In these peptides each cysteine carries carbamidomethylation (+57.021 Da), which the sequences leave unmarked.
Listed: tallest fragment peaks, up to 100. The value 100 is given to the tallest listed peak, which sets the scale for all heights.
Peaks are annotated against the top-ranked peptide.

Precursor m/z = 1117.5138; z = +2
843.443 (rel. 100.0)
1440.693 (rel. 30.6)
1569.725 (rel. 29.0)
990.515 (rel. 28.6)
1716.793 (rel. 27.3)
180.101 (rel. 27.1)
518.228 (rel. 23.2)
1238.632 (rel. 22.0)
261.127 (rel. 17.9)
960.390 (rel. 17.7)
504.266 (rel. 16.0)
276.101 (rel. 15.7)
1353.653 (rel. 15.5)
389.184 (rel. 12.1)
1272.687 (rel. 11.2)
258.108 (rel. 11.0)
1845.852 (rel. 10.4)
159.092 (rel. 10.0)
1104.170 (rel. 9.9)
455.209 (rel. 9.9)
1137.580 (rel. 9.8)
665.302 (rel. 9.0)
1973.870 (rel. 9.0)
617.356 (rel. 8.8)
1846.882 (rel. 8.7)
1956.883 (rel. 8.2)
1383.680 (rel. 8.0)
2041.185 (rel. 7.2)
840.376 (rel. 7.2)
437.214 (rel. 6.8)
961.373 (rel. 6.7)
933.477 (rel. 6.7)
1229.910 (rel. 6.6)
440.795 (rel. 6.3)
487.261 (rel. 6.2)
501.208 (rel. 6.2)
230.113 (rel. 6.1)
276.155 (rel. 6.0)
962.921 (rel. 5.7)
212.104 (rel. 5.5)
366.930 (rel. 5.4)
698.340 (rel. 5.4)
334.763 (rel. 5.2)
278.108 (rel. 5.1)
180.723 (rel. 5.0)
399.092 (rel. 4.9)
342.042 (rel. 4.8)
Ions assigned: y2 +EK (276.155); y4 +DL (504.266); y5 +I (617.356); y7 +PE (843.443); y8 +F (990.515); y9 +F (1137.580); y10 +T (1238.632); y11 +D (1353.653); y12 +S (1440.693); y13 +E (1569.725); y14 +F (1716.793); y15 +E (1845.852); y16 +Q (1973.870); b2 +IM(ox) (261.127); b3 +Q (389.184); b4 +E (518.228); b5 +F (665.302); y16-NH3 (1956.883); b4-NH3 (501.208); internal QE-CO (230.113); internal QE (258.108); internal M(ox)Q (276.101); internal PEID (455.209)
Plausible peptides:
  IM(ox)QEFESDTFFPEIDLEK	99%
Modified residues: oxidation on M2
Chemical formula: C101H148N20O35S
Precursor mass error: -0.3 ppm
Intensity explained: 69%
Bond coverage: 13 of 17
Neutral mass: 2233.013 Da

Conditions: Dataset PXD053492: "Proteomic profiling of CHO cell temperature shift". Species sampled: Cricetulus griseus. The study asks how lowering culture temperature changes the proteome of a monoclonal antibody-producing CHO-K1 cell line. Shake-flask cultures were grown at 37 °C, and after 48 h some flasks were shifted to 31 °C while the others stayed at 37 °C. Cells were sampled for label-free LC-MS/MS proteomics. Cleavage enzyme: trypsin. Run on Orbitrap Eclipse, fragmented with HCD.